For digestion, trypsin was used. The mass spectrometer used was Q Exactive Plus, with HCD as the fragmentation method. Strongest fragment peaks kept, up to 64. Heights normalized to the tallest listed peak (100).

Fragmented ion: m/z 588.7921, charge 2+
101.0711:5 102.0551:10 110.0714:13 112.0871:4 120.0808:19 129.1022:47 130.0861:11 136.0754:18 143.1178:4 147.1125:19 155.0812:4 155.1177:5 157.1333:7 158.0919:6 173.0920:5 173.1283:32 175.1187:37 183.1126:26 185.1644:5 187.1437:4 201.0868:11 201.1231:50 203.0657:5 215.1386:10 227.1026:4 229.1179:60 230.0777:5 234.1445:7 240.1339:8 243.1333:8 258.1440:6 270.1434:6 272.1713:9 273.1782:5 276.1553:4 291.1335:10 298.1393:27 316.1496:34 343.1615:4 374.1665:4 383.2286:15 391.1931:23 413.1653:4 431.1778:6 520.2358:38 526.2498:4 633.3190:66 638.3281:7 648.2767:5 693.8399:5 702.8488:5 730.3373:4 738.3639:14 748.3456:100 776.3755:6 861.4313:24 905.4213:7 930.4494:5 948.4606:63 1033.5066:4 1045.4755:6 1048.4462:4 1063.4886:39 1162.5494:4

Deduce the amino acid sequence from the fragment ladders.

Precursor record: m/z 588.7921 | charge 2+ | neutral mass 1175.570 Da.

The y series is read from the C-terminus and starts from water plus a proton (19.018):
y1 175.1187: +156.1009 = R
y3 391.1931: +216.0744 = perhaps D + T, or E + S (order unknown)
y4 520.2358: +129.0427 = E
y5 633.3190: +113.0832 = L/I
y6 748.3456: +115.0266 = D
y7 861.4313: +113.0857 = L/I
y8 948.4606: +87.0293 = S
y9 1063.4886: +115.0280 = D
Spacing between the final y ion and MH+: 113.09 = L/I

Starting from a proton (1.007), the b series reads from the N-terminus:
b2 229.1179: +228.1106 = perhaps D + L/I, or E + V, or M + P (order unknown)
b3 316.1496: +87.0317 = S

What the steps support is LDSLDLE[gap 216.0744]R; they leave the rest open. Any L could be I.

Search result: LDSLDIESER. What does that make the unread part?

216.0744 Da is SE, whose residues add up to 216.075.
The whole peptide comes to 1175.567 Da, against 1175.570 measured.

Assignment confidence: very high, 99%
Explained peaks:
| m/z | ion |
|---|---|
| 175.1187 | y1+ |
| 391.1931 | y3+ |
| 520.2358 | y4+ |
| 633.3190 | y5+ |
| 748.3456 | y6+ |
| 861.4313 | y7+ |
| 948.4606 | y8+ |
| 1063.4886 | y9+ |
| 229.1179 | b2+ |
| 316.1496 | b3+ |
| 158.0919 | y1-NH3+ |
| 374.1665 | y3-NH3+ |
| 730.3373 | y6-H2O+ |
| 930.4494 | y8-H2O+ |
| 1045.4755 | y9-H2O+ |
| 298.1393 | b3-H2O+ |
| 526.2498 | b5-H2O+ |
| 201.1231 | a2+ |
| 203.0657 | int DS |
| 215.1386 | int IE-CO |
| 243.1333 | int IE |
| 431.1778 | int DSLD |
| 102.0551 | imm E |
| 112.0871 | imm R-NH3 |